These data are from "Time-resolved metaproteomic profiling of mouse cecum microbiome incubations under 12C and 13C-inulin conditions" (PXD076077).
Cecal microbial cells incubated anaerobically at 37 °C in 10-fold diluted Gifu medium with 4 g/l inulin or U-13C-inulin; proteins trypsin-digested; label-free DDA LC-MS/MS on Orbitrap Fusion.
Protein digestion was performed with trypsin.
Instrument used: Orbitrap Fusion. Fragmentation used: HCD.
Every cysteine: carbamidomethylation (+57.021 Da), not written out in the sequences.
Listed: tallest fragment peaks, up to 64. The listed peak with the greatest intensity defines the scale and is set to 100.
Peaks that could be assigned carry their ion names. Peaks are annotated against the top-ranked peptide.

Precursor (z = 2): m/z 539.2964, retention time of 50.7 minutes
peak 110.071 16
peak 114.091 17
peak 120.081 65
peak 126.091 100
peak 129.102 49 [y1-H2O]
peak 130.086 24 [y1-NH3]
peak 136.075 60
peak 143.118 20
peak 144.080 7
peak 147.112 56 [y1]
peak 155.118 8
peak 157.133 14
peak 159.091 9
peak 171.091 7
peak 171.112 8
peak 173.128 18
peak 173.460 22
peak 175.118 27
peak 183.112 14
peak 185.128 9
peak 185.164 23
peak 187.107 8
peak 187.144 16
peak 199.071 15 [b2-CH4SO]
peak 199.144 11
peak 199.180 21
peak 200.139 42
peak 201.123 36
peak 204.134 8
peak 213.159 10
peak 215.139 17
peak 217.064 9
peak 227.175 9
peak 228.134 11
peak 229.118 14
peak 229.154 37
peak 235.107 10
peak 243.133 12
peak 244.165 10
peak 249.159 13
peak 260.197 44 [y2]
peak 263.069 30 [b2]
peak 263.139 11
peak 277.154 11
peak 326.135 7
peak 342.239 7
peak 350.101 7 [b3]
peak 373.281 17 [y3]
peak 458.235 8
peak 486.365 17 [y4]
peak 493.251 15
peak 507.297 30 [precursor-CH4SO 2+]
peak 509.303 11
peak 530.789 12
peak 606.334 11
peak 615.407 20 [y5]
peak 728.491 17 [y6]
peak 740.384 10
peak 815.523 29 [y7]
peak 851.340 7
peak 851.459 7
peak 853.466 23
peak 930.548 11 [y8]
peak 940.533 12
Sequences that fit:
* M[+15.9949]DSLELILK (firm, 99%)
Mods: oxidation on M1; Formula: C47H84N10O16S; Precursor mass error: -0.5 ppm; Cleavages seen: 8 of 8